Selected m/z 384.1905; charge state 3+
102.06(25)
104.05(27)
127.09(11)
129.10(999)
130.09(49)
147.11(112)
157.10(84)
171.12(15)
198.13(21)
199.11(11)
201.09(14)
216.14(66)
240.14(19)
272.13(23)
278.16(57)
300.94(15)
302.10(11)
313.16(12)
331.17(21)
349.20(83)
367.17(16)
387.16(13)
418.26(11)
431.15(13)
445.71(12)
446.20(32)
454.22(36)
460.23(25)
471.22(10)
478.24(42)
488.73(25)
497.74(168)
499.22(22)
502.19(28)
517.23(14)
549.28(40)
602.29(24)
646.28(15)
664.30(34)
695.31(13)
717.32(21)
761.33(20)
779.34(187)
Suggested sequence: GVSKDDAEAMK, 0.99
Theoretical neutral mass: 1149.5336 Da; Precursor error: +14.0 ppm; Protein: Large ribosomal subunit protein bL12 (rplL, A0A2R7ZU75); Protein positions: 98-108; Taxon: Carnobacterium divergens; Observed mass: 1149.550 Da; Specificity: one end was not made by the enzyme; Order not shown by the fragments: G1-V2
Fragment annotation: immonium E (102.06), immonium M (104.05), a2 (129.10), y1-17 (130.09), y1 (147.11), b2 (157.10), internal AE (201.09), a3 (216.14), internal AEA (272.13), y2 (278.16), internal DDA (302.10), internal SKD-18 (313.16), internal SKD (331.17), y3 (349.20), internal DAEA (387.16), internal DDAE (431.15), y8-17^2+ (445.71), internal SKDD (446.20), y8^2+ (454.22), y4-18 (460.23), y4 (478.24), y9-18^2+ (488.73), y9^2+ (497.74), y5 (549.28), b6 (602.29), y6 (664.30), y7-18 (761.33), y7 (779.34)

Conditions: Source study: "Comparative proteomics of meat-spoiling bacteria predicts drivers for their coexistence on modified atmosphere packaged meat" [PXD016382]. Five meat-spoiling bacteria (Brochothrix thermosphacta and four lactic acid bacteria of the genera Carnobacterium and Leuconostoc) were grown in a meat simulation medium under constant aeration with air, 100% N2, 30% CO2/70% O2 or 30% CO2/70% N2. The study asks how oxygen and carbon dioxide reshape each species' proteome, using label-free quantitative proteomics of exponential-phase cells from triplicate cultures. Conditions of this sample: material: bacterial cells; medium: meat simulation medium; time: exponential growth phase. Enzymatic digestion was performed using trypsin. Instrument used: Q Exactive HF-X. Fragmentation used: HCD.